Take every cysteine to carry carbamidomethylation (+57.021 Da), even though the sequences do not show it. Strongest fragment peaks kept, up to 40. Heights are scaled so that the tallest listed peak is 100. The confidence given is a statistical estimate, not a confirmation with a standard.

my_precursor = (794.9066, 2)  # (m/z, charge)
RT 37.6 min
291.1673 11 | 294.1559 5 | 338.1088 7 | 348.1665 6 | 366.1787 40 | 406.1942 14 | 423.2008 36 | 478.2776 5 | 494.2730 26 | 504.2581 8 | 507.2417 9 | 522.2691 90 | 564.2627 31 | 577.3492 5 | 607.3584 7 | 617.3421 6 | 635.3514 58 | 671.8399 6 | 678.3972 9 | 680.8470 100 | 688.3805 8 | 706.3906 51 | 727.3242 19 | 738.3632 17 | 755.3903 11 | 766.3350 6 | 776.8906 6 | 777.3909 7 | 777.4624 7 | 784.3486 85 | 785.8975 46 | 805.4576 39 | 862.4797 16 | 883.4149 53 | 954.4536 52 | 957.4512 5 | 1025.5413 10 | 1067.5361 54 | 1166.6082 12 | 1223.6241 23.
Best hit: LDHGVLAVGYGTDSGK, 99%
Modifications: none; Elemental formula: C69H109N19O24; Monoisotopic mass: 1587.7893 Da; Measured neutral mass: 1587.799 Da; Stretches of unproven order: S14-K16
Interpreted peaks:
y3 +SGK	291.1673
y4 +D	406.1942
y5 +T	507.2417
y6 +G	564.2627
y7 +Y	727.3242
y8 +G	784.3486
y9 +V	883.4149
y10 +A	954.4536
y11 +L	1067.5361
y12 +V	1166.6082
y13 +G	1223.6241
y14++ +H	680.8470
y15++ +D	738.3632
b3 +LDH	366.1787
b4 +G	423.2008
b5 +V	522.2691
b6 +L	635.3514
b7 +A	706.3906
b8 +V	805.4576
b9 +G	862.4797
b10 +Y	1025.5413
y8-H2O	766.3350
y14-H2O++	671.8399
b3-H2O	348.1665
b5-H2O	504.2581
b6-H2O	617.3421
b7-H2O	688.3805
a5	494.2730
a6	607.3584
a7	678.3972
a8	777.4624
precursor-H2O++	785.8975
internal-HGV	294.1559

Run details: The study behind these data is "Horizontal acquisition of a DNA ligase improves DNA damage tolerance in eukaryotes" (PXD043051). The sample was taken from Adineta vaga. Sample conditions: material: whole animal soluble protein extract. enzyme=trypsin. Measured on timsTOF Pro.